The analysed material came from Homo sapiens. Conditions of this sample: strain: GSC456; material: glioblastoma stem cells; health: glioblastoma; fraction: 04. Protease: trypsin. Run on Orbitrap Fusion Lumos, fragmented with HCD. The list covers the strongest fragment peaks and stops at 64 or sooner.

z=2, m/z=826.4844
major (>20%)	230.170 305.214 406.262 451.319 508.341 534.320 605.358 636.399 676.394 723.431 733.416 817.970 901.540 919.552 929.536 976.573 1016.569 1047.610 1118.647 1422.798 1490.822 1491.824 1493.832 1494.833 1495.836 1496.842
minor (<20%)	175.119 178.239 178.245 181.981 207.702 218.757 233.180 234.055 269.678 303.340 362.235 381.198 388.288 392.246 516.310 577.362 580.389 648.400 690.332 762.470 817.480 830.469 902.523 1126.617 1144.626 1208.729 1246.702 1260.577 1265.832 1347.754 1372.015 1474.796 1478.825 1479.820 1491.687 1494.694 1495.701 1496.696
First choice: [TMTpro]-TQAAGPVSQGK[TMTpro]
Confidence: 99%
Modified residues: a TMTpro tag on the N-terminus and a TMTpro tag on K11
Monoisotopic mass: 1650.9550 Da
Intensity explained: 59%
Species: Homo sapiens
Identified fragments: {"cleaved tag": 305.214, "b1+": 406.262, "y1+": 451.319, "y2+": 508.341, "b2-H2O+": 516.310, "b2+": 534.320, "a3+": 577.362, "b3+": 605.358, "y3+": 636.399, "a4+": 648.400, "b4+": 676.394, "y4+": 723.431, "b5+": 733.416, "precursor-H2O++": 817.480, "precursor-NH3++": 817.970, "b6+": 830.469, "y6-H2O+": 901.540, "y6-NH3+": 902.523, "y6+": 919.552, "b7+": 929.536, "y7+": 976.573, "b8+": 1016.569, "y8+": 1047.610, "y9+": 1118.647, "b9-H2O+": 1126.617, "b9+": 1144.626, "y10+": 1246.702}